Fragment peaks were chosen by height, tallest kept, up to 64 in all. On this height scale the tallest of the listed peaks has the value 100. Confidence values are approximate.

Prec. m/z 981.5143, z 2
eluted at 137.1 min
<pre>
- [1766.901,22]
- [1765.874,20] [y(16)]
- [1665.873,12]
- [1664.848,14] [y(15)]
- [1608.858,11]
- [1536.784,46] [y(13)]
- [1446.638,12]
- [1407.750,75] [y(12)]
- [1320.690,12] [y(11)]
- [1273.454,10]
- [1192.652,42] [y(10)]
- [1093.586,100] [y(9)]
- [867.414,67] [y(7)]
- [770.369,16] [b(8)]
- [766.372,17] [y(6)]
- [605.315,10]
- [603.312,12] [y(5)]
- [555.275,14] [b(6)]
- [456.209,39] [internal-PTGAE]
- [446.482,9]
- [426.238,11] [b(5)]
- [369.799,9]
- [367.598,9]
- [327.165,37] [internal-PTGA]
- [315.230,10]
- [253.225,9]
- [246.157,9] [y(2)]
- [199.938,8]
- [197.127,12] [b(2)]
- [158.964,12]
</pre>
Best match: VPTGAESQVLLTYEEVAR
Reliability: confident, 99%
Calculated monoisotopic mass: 1961.0106 Da
Mass error: +1.8 ppm
Intensity explained: 79%
Protein match: MAGUK p55 subfamily member 3 (Mpp3, O88910)
Residues the ladder does not order: V1-P2, G4-A5, E14-V16, A17-R18

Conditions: Species sampled: Mus musculus. Conditions of this sample: material: whole brain lysate immunoprecipitate; treatment: control IgG IP; extract: gel plug in-gel tryptic digest. Protease: trypsin. Acquired on Q Exactive Plus with HCD.